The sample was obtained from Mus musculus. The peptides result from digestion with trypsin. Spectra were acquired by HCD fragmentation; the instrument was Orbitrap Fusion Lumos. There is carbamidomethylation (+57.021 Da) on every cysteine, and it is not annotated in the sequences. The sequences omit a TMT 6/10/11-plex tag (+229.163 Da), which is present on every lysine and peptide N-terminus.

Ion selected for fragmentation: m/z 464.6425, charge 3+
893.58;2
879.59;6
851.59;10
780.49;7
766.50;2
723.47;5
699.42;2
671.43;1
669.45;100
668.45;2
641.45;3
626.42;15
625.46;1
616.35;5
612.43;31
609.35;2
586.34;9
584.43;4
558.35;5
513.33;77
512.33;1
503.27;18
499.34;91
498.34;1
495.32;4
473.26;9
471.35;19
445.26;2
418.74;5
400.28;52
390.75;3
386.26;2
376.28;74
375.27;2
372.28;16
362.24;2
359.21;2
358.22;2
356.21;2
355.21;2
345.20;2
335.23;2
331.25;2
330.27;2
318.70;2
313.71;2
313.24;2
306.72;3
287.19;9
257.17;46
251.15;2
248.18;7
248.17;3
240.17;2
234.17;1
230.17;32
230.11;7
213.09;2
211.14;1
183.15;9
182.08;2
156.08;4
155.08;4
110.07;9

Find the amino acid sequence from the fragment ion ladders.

Taking the precursor at m/z 464.6425 with its charge of 3+, we get a neutral mass of 1390.906 Da.

y series read C-terminus first; origin at water plus a proton (19.018):
y1 376.28: +357.26 = K(+229.16)
y2 513.33: +137.05 = H
y3 626.42: +113.09 = L/I
y4 723.47: +97.05 = P
y5 780.49: +57.02 = G
y6 893.58: +113.09 = L/I
Delta mass, final y ion to intact peptide (MH+): 498.33 = a gap that could be L/I + R, after taking off the terminal +229.16

b series | from N-terminus | start H+ (1.007):
b1 287.19: +286.18 = G with the terminal +229.16
b2 400.28: +113.09 = L/I
b3 499.34: +99.06 = V
b4 612.43: +113.09 = L/I
b5 669.45: +57.02 = G
b6 766.50: +97.05 = P
b7 879.59: +113.09 = L/I
Beyond the last b ion, up to the whole peptide (MH+, less water): 494.31 = a gap that could be H + K(+229.16)

The matching sequence is GLVLGPIHK, which has a calculated mass of 1390.907 Da. Telling L from I takes more than these masses.

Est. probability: 0.99
Assignments: y1 376.28, y2 513.33, y2²⁺ 257.17, y3 626.42, y3²⁺ 313.71, y4 723.47, y4²⁺ 362.24, y5 780.49, y5²⁺ 390.75, y6 893.58, b1 287.19, b2 400.28, b3 499.34, b4 612.43, b5 669.45, b6 766.50, b7 879.59, y2-H2O 495.32, a2 372.28, a3 471.35, a4 584.43, a5 641.45, a7 851.59, int. GP 155.08, int. PI-CO 183.15, int. PI 211.14, int. IH 251.15, imm(H) 110.07, tag ion 230.17